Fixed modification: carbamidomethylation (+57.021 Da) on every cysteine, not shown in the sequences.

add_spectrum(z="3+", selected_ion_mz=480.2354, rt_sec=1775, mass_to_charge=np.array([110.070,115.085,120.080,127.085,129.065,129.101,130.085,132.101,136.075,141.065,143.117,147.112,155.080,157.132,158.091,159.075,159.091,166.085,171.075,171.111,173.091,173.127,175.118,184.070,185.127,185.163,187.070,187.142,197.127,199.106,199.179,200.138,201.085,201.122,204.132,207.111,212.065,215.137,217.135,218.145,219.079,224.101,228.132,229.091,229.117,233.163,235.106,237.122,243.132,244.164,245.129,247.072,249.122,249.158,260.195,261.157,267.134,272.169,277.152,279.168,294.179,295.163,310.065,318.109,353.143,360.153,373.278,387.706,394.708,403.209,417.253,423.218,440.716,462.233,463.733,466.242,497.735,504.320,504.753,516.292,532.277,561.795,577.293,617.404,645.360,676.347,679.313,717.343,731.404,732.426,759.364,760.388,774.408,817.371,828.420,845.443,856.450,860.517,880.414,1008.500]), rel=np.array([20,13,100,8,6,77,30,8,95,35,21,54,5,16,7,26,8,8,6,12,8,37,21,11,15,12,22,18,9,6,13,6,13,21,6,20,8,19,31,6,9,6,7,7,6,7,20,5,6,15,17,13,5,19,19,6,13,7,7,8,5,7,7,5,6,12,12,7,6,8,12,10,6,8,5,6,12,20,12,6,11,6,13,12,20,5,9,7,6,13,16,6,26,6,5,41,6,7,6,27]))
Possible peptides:
1) ADMLYAEIDRNK (prob. 0.99)
Chemical formula: C61H99N17O21S
Calculated monoisotopic mass: 1437.6922 Da
Matched intensity: 34%
Bond coverage: 10 of 11
Residues the ladder does not order: A1-D2
Labelled peaks:
  147.112 y1
  261.157 y2
  417.253 y3
  532.277 y4
  645.360 y5
  774.408 y6
  387.706 y6++
  845.443 y7
  423.218 y7++
  1008.500 y8
  504.753 y8++
  187.070 b2
  318.109 b3
  129.101 y1-H2O
  130.085 y1-NH3
  828.420 y7-NH3
  159.075 a2
  360.153 int(DML)
  136.075 imm(Y)

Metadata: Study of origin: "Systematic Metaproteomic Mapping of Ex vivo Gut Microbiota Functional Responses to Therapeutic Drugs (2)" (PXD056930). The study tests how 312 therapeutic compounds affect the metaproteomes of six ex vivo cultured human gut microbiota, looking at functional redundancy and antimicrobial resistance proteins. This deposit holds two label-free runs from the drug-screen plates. Experimental condition: organism: human gut metagenome; material: feces (ex vivo cultured gut microbiota). Proteins were cut into peptides with trypsin. The mass spectrometer used was Orbitrap Exploris 480, with HCD as the fragmentation method.